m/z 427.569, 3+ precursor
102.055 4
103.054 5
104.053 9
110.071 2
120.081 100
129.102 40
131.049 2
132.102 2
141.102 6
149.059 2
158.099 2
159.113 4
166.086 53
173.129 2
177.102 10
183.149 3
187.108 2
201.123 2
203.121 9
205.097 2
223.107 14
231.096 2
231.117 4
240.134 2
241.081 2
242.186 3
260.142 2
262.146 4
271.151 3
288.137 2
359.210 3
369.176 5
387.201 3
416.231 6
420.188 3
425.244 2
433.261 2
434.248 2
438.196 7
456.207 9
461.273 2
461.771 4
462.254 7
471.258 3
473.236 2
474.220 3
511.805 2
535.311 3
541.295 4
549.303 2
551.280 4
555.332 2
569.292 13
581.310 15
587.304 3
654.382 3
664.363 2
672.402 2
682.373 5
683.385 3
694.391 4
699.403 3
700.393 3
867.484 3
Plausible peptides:
  EEKSIIKMVGF [firm]
Modifications: none | Chemical formula: C58H97N13O17S | Monoisotopic mass: 1279.6846 Da | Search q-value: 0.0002 | Measured neutral mass: 1279.685 Da | Residues whose order the peaks leave open: K3-S4, K7-V9
Annotated peaks: a_1 = 102.055 | M immonium = 104.053 | F immonium = 120.081 | y_1 = 166.086 | internal SI-CO = 173.129 | internal SI = 201.123 | internal MV-CO = 203.121 | y_2-H2O = 205.097 | y_2 = 223.107 | a_2 = 231.096 | internal MV = 231.117 | b_2-H2O = 241.081 | internal IK = 242.186 | internal KM = 260.142 | internal MVG = 288.137 | internal KMV = 359.210 | b_3-H2O = 369.176 | internal KMVG = 416.231 | b_4-H2O = 456.207 | b_8-H2O++ = 471.258 | b_4 = 474.220 | y_9++ = 511.805 | b_10-H2O++ = 549.303 | b_5-H2O = 569.292 | y_5 = 581.310 | b_5 = 587.304 | b_6-H2O = 682.373 | y_6 = 694.391 | b_6 = 700.393

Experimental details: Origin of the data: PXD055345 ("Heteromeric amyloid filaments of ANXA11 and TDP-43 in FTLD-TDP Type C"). The sample material stems from Homo sapiens. Conditions of this sample: material: prefrontal cortex, sarkosyl-insoluble filament extract; clinical group: FTLD-TDP type C; extract: sarkosyl-insoluble, chymotrypsin digest; fraction: 4. Proteins were cut into peptides with chymotrypsin. Data were collected with HCD fragmentation on Q Exactive Plus.